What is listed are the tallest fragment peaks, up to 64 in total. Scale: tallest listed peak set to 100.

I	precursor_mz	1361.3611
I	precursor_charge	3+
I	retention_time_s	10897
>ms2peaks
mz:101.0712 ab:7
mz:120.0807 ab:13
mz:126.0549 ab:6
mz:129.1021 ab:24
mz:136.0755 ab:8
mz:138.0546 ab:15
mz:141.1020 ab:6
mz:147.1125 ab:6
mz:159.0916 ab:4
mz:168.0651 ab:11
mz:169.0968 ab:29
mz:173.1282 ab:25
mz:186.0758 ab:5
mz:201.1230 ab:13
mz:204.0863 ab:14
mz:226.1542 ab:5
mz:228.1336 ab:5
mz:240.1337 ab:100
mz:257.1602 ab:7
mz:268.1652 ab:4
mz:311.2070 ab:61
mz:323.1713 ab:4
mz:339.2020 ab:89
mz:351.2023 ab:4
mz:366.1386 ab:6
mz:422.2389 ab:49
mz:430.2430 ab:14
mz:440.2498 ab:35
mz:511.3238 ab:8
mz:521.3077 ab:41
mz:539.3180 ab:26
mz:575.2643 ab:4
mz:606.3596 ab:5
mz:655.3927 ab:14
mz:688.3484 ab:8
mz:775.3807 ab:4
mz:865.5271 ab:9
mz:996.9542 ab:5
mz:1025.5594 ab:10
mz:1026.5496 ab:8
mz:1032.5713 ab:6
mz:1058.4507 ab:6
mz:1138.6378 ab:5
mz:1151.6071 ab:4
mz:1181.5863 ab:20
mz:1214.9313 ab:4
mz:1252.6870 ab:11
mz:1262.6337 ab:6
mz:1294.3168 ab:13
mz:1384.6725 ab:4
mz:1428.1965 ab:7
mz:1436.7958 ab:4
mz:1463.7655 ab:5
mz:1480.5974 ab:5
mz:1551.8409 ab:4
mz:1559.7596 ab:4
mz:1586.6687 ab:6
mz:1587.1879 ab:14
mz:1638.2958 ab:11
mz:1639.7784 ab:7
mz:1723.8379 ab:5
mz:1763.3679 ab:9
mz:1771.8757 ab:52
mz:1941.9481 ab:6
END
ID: TVPAAVPGIC(+57.02)FLSGGMSEEDATLNLNAINLC(+57.02)PLPKPWK picked at isotope +1
Chance of being right: 90%
Lower-ranked matches: none in contention
Mods: carbamidomethylation on C10 and carbamidomethylation on C31; Molecular formula: C182H290N46O54S3; Theoretical neutral mass: 4080.0523 Da; Matched intensity: 66%; Bonds covered: 13 of 37; Protein's organism: Homo sapiens; Observed mass: 4081.061 Da (M+1 peak)
Ions assigned:
147.11,y1
430.24,y3
655.39,y5
865.53,y7
1025.56,y8
1138.64,y9
1252.69,y10
1436.80,y12
1428.20,y26^2+
1638.30,y29^2+
1771.88,y32^2+
1294.32,y36^3+
201.12,b2
440.25,b5
539.32,b6
129.10,y1-18
1763.37,y32-17^2+
351.20,b4-18
422.24,b5-18
521.31,b6-18
173.13,a2
511.32,a6
240.13,PAA internal
268.17,VPA internal
339.20,VPAA internal
575.26,PGIC(+57.02)F internal
688.35,PGIC(+57.02)FL internal
120.08,imm. F
159.09,imm. W

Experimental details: Taxon: Homo sapiens. Experimental condition: method: strong cation exchange fractionation; extract: strong cation exchange peptide fraction; fraction: SCX fraction 2. Enzymatic digestion was performed using trypsin. Which fragmentation method? HCD.